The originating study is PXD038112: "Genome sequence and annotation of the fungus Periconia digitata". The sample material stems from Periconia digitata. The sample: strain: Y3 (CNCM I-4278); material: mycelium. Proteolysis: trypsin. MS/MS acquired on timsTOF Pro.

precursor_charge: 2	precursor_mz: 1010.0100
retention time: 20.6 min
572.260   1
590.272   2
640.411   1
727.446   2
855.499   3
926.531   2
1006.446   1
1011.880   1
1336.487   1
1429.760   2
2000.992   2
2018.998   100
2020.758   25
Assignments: b6-18 = 572.260, b6 = 590.272, y6 = 640.411, y7 = 727.446, y8 = 855.499, y9 = 926.531, b11 = 1006.446, y15 = 1429.760, precursor = 2018.998
What it could be:
#1 SQSSSIGGSQSSAQSPALLAR [90%]
Modified residues: none; Precursor mass error: +1.3 ppm; Cleavages seen: 6 of 20; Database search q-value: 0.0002; Protein match: DASH complex subunit DAD2 (PDIGIT_LOCUS11519, A0A9W4XUR2); Protein positions: 14-34; Organism: Periconia digitata; Precursor neutral mass: 2018.005 Da; Residues the ladder does not order: S1-I6, G7-S11, P16-R21